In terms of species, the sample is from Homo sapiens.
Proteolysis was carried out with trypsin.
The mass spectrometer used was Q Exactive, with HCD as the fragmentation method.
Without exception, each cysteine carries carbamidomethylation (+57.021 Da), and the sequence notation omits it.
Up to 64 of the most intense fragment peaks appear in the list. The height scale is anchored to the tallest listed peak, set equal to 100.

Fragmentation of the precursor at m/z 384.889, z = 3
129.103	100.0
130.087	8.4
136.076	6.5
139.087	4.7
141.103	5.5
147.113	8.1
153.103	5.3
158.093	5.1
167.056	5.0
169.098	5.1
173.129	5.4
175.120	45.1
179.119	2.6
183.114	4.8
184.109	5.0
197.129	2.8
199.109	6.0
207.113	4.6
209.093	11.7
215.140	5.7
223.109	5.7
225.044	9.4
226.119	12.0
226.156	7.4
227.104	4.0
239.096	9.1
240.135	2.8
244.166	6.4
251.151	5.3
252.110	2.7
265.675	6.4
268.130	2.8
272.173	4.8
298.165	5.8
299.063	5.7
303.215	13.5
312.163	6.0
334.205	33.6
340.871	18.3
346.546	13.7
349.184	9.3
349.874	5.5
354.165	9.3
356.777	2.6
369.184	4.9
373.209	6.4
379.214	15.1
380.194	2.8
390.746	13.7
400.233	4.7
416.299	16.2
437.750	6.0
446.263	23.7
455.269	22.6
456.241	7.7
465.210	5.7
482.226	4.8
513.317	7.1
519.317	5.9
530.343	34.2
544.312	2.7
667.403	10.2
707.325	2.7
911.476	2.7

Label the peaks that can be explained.
175.120 -> y1 | 303.215 -> y2 | 416.299 -> y3 | 530.343 -> y4 | 265.675 -> y4²⁺ | 667.403 -> y5 | 334.205 -> y5²⁺ | 390.746 -> y6²⁺ | 455.269 -> y7²⁺ | 519.317 -> y8²⁺ | 346.546 -> y8³⁺ | 312.163 -> b5²⁺ | 369.184 -> b6²⁺ | 158.093 -> y1-NH3 | 513.317 -> y4-NH3 | 446.263 -> y7-H2O²⁺ | 226.119 -> b2-H2O | 227.104 -> b2-NH3 | 379.214 -> parent-NH3³⁺ | 251.151 -> int. LH | 252.110 -> int. HN | 380.194 -> int. ELH

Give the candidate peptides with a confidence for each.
{"DKELHNIKR": "almost certain"}